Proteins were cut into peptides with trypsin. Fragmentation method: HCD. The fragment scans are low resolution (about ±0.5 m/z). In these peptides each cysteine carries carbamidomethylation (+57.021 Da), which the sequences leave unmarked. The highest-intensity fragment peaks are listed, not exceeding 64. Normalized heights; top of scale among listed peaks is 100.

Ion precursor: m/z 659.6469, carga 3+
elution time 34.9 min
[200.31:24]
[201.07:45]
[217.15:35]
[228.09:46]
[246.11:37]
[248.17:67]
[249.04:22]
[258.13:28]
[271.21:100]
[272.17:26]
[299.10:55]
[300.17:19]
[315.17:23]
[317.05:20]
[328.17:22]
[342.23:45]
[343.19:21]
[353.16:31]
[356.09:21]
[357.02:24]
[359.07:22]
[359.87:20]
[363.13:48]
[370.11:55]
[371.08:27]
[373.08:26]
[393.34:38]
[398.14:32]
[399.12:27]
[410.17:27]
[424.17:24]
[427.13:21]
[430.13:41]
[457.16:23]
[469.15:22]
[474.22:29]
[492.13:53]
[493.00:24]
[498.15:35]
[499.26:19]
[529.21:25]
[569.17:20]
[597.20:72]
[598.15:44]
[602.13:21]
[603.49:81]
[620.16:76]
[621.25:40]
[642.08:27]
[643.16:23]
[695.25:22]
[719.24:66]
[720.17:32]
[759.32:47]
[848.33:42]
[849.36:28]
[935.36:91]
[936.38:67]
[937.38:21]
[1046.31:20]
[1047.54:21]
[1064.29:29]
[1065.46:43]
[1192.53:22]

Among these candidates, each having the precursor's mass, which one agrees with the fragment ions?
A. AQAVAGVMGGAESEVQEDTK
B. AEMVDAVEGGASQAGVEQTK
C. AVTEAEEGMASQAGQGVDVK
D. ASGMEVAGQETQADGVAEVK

Answer: A
Compare the matched b and y ions: 15 for A, 3 for B, 2 for C and 3 for D.

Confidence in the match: 99%
Ion assignments:
935.36: y8
620.16: y5
597.20: b7
936.38: y8 isotope
248.17: y2
719.24: y6
370.11: b4
492.13: y4
363.13: y3
848.33: y7
621.25: y5 isotope
498.15: b6
720.17: y6 isotope
1064.29: y9
474.22: y4-H2O
849.36: y7 isotope
493.00: y4 isotope
424.17: b5-NH3
457.16: b11^2+
1192.53: y11
602.13: y5-H2O
1046.31: y9-H2O